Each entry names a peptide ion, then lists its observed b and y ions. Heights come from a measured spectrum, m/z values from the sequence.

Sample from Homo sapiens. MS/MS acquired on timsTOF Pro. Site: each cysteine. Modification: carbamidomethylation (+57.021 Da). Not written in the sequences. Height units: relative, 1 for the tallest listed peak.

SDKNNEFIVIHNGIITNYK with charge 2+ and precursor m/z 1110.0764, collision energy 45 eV
[445.2041]=0.23 [b4] | [525.2667]=0.18 [y4] | [559.2471]=0.68 [b5] |
[638.3508]=0.82 [y5] | [835.3581]=0.53 [b7] | [948.4421]=1.00 [b8] |
[1047.5105]=0.16 [b9] | [1059.5582]=0.37 [y9] | [1160.5946]=0.35 [b10] |
[1297.6536]=0.18 [b11]

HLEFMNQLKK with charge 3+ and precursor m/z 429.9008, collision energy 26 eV
[251.1503]=0.24 [b2] | [275.2078]=0.41 [y2] | [315.7003]=0.36 [y5++] |
[380.1928]=0.74 [b3] | [388.2918]=0.27 [y3] | [516.3504]=0.63 [y4] |
[527.2612]=0.95 [b4] | [571.2948]=0.78 [b9++] | [630.3933]=0.54 [y5] |
[658.3018]=1.00 [b5] | [761.4338]=0.12 [y6] | [772.3447]=0.61 [b6] |
[908.5023]=0.41 [y7]

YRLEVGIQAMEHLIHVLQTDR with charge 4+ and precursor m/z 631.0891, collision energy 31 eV
[217.1315]=0.11 [b3++] | [290.1459]=0.10 [y2] | [320.1717]=0.09 [b2] |
[359.6978]=0.10 [b6++] | [391.1936]=0.04 [y3] | [416.2398]=0.13 [b7++] |
[433.2558]=0.09 [b3] | [434.7354]=0.35 [y7++] | [480.2691]=0.12 [b8++] |
[491.2774]=0.12 [y8++] | [515.7877]=0.19 [b9++] | [519.2521]=0.41 [y4] |
[547.8195]=0.06 [y9++] | [562.2984]=0.23 [b4] | [616.3489]=0.02 [y10++] |
[632.3362]=0.32 [y5] | [661.3668]=0.16 [b5] | [680.8702]=0.08 [y11++] |
[714.3586]=0.22 [b12++] | [718.3882]=1.00 [b6] | [731.4046]=0.23 [y6] |
[746.3904]=0.42 [y12++] | [770.9007]=0.05 [b13++] | [781.9090]=0.35 [y13++] |
[827.4427]=0.12 [b14++] | [831.4723]=0.43 [b7] | [845.9383]=0.11 [y14++] |
[868.4636]=0.32 [y7] | [895.9722]=0.04 [b15++] | [902.4803]=0.12 [y15++] |
[930.9911]=0.09 [y16++] | [959.5309]=0.09 [b8] | [981.5476]=0.14 [y8] |
[1094.6317]=0.11 [y9] | [1161.6085]=0.02 [b10] | [1231.6906]=0.02 [y10]

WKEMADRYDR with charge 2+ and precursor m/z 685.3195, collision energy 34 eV
[315.1815]=1.00 [b2] | [453.2092]=0.38 [y3] | [575.2646]=0.31 [b4] |
[609.3104]=0.38 [y4] | [761.3287]=0.39 [b6] | [795.3744]=0.34 [y6] |
[926.4149]=0.38 [y7] | [1055.4575]=0.83 [y8] | [1195.5200]=0.17 [b9]

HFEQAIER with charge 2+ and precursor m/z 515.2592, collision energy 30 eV
[285.1346]=0.37 [b2] | [304.1616]=0.25 [y2] | [414.1772]=0.25 [b3] |
[417.2456]=0.31 [y3] | [488.2827]=0.40 [y4] | [542.2358]=0.30 [b4] |
[613.2729]=0.30 [b5] | [616.3413]=1.00 [y5] | [726.3569]=0.36 [b6] |
[745.3839]=0.89 [y6] | [855.3995]=0.64 [b7] | [892.4523]=0.74 [y7]

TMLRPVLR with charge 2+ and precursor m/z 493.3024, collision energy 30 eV
[233.0954]=0.27 [b2] | [288.2030]=0.33 [y2] | [346.1795]=0.38 [b3] |
[387.2714]=0.06 [y3] | [484.3242]=1.00 [y4] | [502.2806]=0.42 [b4] |
[599.3334]=0.22 [b5] | [698.4018]=0.22 [b6] | [753.5094]=0.23 [y6] |
[811.4858]=0.51 [b7]

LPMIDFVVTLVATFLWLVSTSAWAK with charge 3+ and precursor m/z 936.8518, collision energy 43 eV
[404.2292]=0.35 [y3] | [475.2664]=0.40 [y4] | [562.2984]=0.53 [y5] |
[570.2956]=0.09 [b5] | [574.8086]=0.65 [y10++] | [663.3461]=0.59 [y6] |
[717.3640]=0.26 [b6] | [750.3781]=1.00 [y7] | [816.4324]=0.49 [b7] |
[849.4465]=0.43 [y8] | [915.5009]=0.18 [b8] | [962.5306]=0.31 [y9] |
[1148.6099]=0.39 [y10]

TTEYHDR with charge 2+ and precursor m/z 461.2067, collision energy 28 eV
[203.1026]=1.00 [b2] | [427.2048]=0.68 [y3] | [590.2681]=0.72 [y4] |
[632.2675]=0.35 [b5] | [719.3107]=0.49 [y5] | [820.3584]=0.62 [y6]

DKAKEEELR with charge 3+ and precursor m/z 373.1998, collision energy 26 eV
[244.1292]=0.35 [b2] | [288.2030]=0.38 [y2] | [315.1663]=0.16 [b3] |
[402.2165]=0.26 [y6++] | [417.2456]=0.28 [y3] | [437.7351]=0.39 [y7++] |
[443.2613]=0.23 [b4] | [501.7826]=0.21 [y8++] | [546.2882]=0.45 [y4] |
[572.3038]=0.10 [b5] | [675.3308]=1.00 [y5] | [803.4258]=0.12 [y6] |
[874.4629]=0.11 [y7]

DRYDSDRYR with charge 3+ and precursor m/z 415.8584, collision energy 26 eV
[247.6453]=0.83 [y3++] | [272.1353]=0.67 [b2] | [319.1324]=0.62 [b5++] |
[338.1823]=0.98 [y2] | [348.6748]=0.99 [y5++] | [406.1883]=0.66 [y6++] |
[435.1987]=0.57 [b3] | [487.7200]=1.00 [y7++] | [494.2834]=0.65 [y3] |
[550.2256]=0.34 [b4] | [637.2576]=0.55 [b5] | [752.2845]=0.44 [b6]